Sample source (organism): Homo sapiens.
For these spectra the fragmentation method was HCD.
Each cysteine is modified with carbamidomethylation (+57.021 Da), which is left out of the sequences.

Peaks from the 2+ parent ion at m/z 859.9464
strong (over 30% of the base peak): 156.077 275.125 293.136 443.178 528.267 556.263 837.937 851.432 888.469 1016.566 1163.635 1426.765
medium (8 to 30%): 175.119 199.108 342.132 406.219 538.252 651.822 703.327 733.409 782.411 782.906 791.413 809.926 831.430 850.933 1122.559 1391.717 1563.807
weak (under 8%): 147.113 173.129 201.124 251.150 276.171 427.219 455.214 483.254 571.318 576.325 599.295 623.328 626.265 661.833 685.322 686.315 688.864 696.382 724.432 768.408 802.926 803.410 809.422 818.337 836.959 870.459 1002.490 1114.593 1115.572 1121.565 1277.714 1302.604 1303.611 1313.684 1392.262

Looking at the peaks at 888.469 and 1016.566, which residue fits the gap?
The gap amounts to 128.097; the matching residue is lysine (K) at residue mass 128.095.

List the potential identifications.
TPEDIFKPTNGIIHH
Confidence: 99%

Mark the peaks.
156.08 is y1, 199.11 is b2, 251.15 is int. IH, 275.13 is y2-H2O, 276.17 is int. FK, 293.14 is y2, 342.13 is int. PED, 406.22 is y3, 443.18 is b4, 455.21 is int. PEDI, 483.25 is int. PTNGI, 528.27 is a5, 538.25 is b5-H2O, 556.26 is b5, 576.33 is y5, 685.32 is b6-H2O, 696.38 is y12^2+, 703.33 is b6, 782.41 is b14^2+, 782.91 is b14^2+ isotope, 791.41 is y7, 809.42 is y14^2+, 831.43 is b7, 850.93 is precursor-H2O^2+, 851.43 is precursor-NH3^2+, 870.46 is y8-H2O, 888.47 is y8, 1016.57 is y9, 1163.64 is y10, 1313.68 is b12, 1426.77 is b13, 1563.81 is b14